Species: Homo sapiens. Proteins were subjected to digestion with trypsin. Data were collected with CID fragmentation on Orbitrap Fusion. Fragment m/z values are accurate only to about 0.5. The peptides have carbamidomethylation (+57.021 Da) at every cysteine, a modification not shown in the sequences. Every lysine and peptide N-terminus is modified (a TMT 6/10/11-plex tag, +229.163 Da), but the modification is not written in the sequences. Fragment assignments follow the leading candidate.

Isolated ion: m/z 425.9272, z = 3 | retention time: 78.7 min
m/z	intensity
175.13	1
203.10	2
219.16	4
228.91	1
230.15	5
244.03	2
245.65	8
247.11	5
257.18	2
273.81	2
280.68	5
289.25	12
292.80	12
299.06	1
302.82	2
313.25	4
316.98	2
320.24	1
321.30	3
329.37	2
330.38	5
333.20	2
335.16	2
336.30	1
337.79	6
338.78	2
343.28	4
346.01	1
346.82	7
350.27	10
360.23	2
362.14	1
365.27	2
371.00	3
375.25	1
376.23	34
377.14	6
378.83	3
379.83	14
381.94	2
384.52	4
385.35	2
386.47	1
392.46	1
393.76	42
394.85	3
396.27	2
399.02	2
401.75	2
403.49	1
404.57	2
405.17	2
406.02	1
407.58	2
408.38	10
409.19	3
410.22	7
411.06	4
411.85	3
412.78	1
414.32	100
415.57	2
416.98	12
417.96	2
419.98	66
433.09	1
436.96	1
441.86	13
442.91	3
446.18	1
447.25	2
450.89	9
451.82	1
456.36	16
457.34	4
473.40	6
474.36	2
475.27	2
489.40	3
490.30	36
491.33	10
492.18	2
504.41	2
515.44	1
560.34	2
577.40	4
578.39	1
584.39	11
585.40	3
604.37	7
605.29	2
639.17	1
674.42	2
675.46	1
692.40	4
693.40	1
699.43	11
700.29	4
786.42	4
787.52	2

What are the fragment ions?
m/z 376.23: y1
m/z 490.30: y2
m/z 577.40: y3
m/z 289.25: y3++
m/z 692.40: y4
m/z 346.82: y4++
m/z 343.28: b1
m/z 456.36: b2
m/z 584.39: b3
m/z 292.80: b3++
m/z 699.43: b4
m/z 350.27: b4++
m/z 786.42: b5
m/z 393.76: b5++
m/z 450.89: b6++
m/z 560.34: y3-NH3
m/z 441.86: b6-H2O++
m/z 419.98: p-H2O+++
m/z 377.14: y1 isotope
m/z 457.34: b2 isotope
m/z 491.33: y2 isotope
m/z 578.39: y3 isotope
m/z 585.40: b3 isotope
m/z 693.40: y4 isotope
m/z 700.29: b4 isotope
m/z 787.52: b5 isotope

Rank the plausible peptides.
IIQDSNK
P(correct): 0.85
Lower-ranked matches: LLQDSNK 0.15